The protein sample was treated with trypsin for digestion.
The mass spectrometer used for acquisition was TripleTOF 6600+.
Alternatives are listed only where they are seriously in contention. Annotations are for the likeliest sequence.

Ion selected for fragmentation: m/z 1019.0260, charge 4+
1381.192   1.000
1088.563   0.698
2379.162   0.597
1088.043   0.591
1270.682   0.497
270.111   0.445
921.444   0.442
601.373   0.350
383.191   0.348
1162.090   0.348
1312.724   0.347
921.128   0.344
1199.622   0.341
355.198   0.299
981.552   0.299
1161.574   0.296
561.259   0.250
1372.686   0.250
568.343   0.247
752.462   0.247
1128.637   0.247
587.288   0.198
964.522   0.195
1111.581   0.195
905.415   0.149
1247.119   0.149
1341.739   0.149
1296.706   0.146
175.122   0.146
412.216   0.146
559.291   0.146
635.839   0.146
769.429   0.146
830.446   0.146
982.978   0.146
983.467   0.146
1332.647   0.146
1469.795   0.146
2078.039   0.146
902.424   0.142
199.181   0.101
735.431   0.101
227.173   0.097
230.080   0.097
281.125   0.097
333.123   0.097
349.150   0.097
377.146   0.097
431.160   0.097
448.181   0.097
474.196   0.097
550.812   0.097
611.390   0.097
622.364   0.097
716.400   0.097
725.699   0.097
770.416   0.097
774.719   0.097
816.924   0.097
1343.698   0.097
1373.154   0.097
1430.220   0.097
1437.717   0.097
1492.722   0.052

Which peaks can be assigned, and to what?
175.122 y1, 199.181 a2, 227.173 b2, 333.123 internal-NSM, 377.146 internal-DNF, 383.191 internal-LPGD, 412.216 internal-PLNS, 448.181 internal-DNFA, 568.343 b5, 601.373 y5, 622.364 b6-NH3, 635.839 y11 2+, 716.400 y6, 725.699 y19 3+, 735.431 b7-NH3, 752.462 b7, 774.719 y20 3+, 816.924 y14 2+, 830.446 y7, 921.128 y25 3+, 964.522 b9-NH3, 981.552 b9, 982.978 y17 2+, 1088.043 y19 2+, 1111.581 b10-NH3, 1161.574 y20 2+, 1199.622 b11, 1270.682 y11, 1312.724 b12, 1332.647 y24 2+, 1341.739 y12, 1372.686 y25-NH3 2+, 1381.192 y25 2+, 1437.717 y26 2+, 1469.795 y13, 2078.039 y18, 2379.162 y21

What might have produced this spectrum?
1. ILNNLALDNFALPGDIGFPLNSMYQAPTNKNDAELLR: very strong